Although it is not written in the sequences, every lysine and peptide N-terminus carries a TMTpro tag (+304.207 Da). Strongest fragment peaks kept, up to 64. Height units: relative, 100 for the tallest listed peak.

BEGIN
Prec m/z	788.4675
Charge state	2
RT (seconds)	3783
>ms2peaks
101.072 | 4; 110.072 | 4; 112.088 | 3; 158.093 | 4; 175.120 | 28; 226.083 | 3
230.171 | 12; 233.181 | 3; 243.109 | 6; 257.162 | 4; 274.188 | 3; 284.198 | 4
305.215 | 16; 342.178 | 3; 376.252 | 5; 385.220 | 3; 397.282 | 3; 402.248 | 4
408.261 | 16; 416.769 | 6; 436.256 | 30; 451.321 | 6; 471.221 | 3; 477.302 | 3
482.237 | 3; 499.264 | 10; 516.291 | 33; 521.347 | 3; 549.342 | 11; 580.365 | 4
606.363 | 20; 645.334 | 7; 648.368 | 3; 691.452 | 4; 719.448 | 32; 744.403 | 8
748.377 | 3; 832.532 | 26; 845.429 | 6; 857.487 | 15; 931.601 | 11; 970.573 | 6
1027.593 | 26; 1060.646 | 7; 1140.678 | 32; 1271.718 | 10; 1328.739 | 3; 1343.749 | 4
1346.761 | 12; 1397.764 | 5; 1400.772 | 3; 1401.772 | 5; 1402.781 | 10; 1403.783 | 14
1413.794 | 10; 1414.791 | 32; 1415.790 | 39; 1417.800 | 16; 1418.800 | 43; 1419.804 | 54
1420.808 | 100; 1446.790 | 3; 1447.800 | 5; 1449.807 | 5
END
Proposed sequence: MLGILVENQVR
Posterior probability: 99%
Mods: only the fixed ones | Error: +4.2 ppm | Bonds covered: 10 of 10 | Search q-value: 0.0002 | Protein: D-glutamate cyclase, mitochondrial (Dglucy, Q8BH86) | Position in protein: 572-582 | Species: Mus musculus | Neutral mass: 1574.920 Da | Order not shown by the fragments: none
Peak annotations: y1 (175.120); y2 (274.188); y3 (402.248); y4 (516.291); y5 (645.334); y6 (744.403); y7 (857.487); y8 (970.573); y9 (1027.593); y10 (1140.678); b1 (436.256); b2 (549.342); b3 (606.363); b4 (719.448); b5 (832.532); b6 (931.601); b7 (1060.646); y1-NH3 (158.093); y2-NH3 (257.162); y3-NH3 (385.220); y4-NH3 (499.264); a1 (408.261); a2 (521.347); a4 (691.452); int NQ (243.109); int LGI (284.198); int NQV (342.178); int LGIL (397.282); int VENQ (471.221); Q immonium (101.072); R-NH3 immonium (112.088); intact tag (305.215)

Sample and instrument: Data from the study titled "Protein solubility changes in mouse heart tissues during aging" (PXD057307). Sampled organism(s): Mus musculus. The study examines how protein solubility changes in mouse heart tissue with aging, profiling soluble and insoluble protein fractions. Samples from different ages were labeled with 18-plex TMT, pooled and fractionated, so each run holds all conditions. Recorded for this sample: material: heart tissue; fraction: 31. Protease: trypsin. How were the spectra acquired? On Q Exactive HF, using HCD.